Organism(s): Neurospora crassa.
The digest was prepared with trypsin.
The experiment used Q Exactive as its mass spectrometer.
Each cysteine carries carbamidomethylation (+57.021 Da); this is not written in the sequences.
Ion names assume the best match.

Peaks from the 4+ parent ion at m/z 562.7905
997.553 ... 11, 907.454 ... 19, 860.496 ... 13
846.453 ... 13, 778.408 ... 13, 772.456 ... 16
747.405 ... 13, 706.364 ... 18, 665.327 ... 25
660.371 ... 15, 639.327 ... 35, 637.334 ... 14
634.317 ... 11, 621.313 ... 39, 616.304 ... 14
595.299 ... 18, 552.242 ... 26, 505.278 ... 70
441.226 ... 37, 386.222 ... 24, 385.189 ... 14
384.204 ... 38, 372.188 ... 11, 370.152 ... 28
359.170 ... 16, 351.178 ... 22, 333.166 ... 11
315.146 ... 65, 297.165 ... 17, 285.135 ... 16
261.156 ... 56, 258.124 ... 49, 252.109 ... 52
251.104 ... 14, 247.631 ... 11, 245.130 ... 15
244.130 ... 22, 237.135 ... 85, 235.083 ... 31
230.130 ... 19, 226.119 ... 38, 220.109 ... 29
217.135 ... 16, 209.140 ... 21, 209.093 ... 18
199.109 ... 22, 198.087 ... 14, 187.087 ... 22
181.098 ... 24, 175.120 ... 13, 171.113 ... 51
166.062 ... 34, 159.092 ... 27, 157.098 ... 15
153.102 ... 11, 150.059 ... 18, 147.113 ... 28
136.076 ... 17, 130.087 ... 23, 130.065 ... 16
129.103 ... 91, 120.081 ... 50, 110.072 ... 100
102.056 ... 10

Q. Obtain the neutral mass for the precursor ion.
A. It comes to 2247.133 Da, via (m/z − 1.00728) × 4.

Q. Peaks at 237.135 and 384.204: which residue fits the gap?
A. A difference of 147.069 is observed; it matches phenylalanine (F), residue mass 147.068.

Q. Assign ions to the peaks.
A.
147.113: y1
261.156: y2
505.278: y4
634.317: y5
747.405: y6
860.496: y7
997.553: y8
706.364: y12++
237.135: b2
384.204: b3
441.226: b4
639.327: b6
129.103: y1-H2O
130.087: y1-NH3
244.130: y2-NH3
616.304: y5-H2O
621.313: b6-H2O
209.140: a2
359.170: PFN internal
552.242: PSTEH internal
665.327: PSTEHL internal
102.056: imm(E)
110.072: imm(H)
120.081: imm(F)

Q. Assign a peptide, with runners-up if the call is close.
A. VHFGPTPTPSTEHLIEPFNK
Reliability: 99%